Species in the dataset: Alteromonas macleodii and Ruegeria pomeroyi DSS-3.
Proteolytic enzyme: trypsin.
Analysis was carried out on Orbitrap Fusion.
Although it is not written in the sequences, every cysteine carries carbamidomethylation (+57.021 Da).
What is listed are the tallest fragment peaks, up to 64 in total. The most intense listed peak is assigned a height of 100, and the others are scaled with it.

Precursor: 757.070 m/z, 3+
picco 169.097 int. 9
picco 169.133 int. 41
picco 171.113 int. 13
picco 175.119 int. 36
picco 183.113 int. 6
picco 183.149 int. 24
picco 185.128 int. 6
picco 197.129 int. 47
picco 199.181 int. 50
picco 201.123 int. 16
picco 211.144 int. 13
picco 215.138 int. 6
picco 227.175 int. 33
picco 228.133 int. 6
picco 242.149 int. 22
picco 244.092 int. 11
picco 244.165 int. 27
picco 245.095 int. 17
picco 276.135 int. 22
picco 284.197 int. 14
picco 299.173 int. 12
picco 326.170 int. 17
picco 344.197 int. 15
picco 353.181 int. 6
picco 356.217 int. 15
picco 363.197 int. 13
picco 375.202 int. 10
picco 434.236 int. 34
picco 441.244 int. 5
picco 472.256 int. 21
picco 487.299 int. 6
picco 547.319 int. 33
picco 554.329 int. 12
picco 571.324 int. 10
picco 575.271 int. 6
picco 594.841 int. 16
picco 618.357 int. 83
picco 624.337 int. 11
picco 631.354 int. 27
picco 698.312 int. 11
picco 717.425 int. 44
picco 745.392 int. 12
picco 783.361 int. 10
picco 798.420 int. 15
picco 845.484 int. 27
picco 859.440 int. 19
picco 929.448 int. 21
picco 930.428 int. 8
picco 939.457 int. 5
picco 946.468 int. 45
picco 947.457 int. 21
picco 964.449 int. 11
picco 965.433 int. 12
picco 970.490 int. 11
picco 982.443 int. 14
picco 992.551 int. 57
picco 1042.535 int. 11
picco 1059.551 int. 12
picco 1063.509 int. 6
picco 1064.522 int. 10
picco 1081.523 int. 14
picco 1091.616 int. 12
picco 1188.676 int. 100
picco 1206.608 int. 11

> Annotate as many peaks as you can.
y1: 175.119
y3: 363.197
y4: 434.236
y5: 547.319
y6: 618.357
y7: 717.425
y8: 845.484
y9: 992.551
y10: 1091.616
y11: 1188.676
y11++: 594.841
b9: 783.361
b13: 1081.523
b12-H2O: 964.449
b12-NH3: 965.433
b13-H2O: 1063.509
int VP-CO: 169.133
int VA: 171.113
int PL-CO: 183.149
int AL: 185.128
int VP: 197.129
int PL: 211.144
int QV: 228.133
int FQ: 276.135
int VAL: 284.197
int QVA: 299.173
int PLD: 326.170
int PVF: 344.197
int VFQ: 375.202
int PVFQ: 472.256
int PVFQV: 571.324

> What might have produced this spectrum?
GANGASPLDAAGVPVFQVALATSR (confidence 99%)
Probably mixed in: IIEVAAGECHQWNLAQFLSNNGSALQR [z=4] - b2 227.175, b3 356.217, y4 487.299, y6 631.354, y7 745.392, y8 859.440, y9 946.468, y10 1059.551